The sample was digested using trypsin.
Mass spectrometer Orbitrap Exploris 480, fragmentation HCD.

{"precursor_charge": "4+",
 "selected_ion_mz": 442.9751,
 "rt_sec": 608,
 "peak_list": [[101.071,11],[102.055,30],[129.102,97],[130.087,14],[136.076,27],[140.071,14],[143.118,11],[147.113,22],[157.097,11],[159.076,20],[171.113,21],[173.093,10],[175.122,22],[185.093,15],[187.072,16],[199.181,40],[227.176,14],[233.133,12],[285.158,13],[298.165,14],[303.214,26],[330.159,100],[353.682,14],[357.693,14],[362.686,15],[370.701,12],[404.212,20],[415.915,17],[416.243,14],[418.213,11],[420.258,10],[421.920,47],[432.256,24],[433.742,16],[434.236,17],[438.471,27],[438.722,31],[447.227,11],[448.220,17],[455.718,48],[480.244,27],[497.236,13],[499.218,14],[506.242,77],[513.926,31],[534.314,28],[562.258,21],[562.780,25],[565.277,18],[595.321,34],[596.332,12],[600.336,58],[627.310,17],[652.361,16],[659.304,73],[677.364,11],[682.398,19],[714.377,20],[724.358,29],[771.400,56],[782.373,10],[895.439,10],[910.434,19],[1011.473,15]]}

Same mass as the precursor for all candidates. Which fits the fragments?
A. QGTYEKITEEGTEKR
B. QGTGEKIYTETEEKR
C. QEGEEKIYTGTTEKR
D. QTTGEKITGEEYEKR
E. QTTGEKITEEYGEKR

It's D: QTTGEKITGEEYEKR. Matches among the b and y ions: 3 for A, 5 for B, 3 for C, 14 for D and 10 for E.

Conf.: 99%
Assignments: 175.122 [y1], 303.214 [y2], 432.256 [y3], 595.321 [y4], 298.165 [y4++], 724.358 [y5], 362.686 [y5++], 910.434 [y7], 455.718 [y7++], 1011.473 [y8], 506.242 [y8++], 562.780 [y9++], 480.244 [y12+++], 513.926 [y13+++], 353.682 [y5-H2O++], 497.236 [y8-H2O++], 499.218 [b5-H2O], 627.310 [b6-H2O], 370.701 [b7-H2O++], 101.071 [a1], 438.471 [precursor-H2O++++], 438.722 [precursor-NH3++++], 102.055 [imm. E], 136.076 [imm. Y]